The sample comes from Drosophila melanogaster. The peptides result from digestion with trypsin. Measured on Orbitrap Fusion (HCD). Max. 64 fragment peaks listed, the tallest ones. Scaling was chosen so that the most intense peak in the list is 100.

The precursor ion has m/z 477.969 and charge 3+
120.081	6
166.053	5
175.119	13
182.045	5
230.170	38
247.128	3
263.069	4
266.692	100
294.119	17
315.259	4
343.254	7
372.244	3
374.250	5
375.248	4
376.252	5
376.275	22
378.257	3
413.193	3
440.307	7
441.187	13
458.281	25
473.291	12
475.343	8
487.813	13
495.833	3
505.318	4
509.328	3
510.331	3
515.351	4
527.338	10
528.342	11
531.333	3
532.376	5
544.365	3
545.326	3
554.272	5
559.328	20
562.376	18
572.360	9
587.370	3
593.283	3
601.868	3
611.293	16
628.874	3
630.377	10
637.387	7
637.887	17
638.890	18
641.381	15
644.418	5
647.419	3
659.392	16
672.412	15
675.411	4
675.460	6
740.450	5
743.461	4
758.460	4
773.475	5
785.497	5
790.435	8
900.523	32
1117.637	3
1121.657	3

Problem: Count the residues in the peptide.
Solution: Residues: 8.

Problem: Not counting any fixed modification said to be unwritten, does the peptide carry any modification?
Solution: Yes, it carries a TMT 6/10/11-plex tag on the N-terminus and a TMT 6/10/11-plex tag on K7.

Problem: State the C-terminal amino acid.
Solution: That is arginine (R).

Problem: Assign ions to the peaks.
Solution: y2++ (266.692); whole tag (230.170); b6 (900.523); b2 (458.281); b3 (559.328); b4 (672.412); y6++ (487.813); y1 (175.119); y3-NH3 (630.377); b1 (343.254); b5 (785.497); a4 (644.418); y2 (532.376); y2-NH3 (515.351); y4-NH3 (743.461); a1 (315.259); a3 (531.333); y7++ (545.326)

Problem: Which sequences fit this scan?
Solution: {"[TMT6plex]-LDTLLDK[TMT6plex]R": 0.99}
Apparently also in the isolation window: [TMT6plex]-AATVSVLSVK[TMT6plex] (3+, m/z 478.31): b2 (372.244); y1 (376.275); b3 (473.291); y2 (475.343); y3 (562.376); b4 (572.360); b5 (659.392); y4 (675.460); b6 (758.460)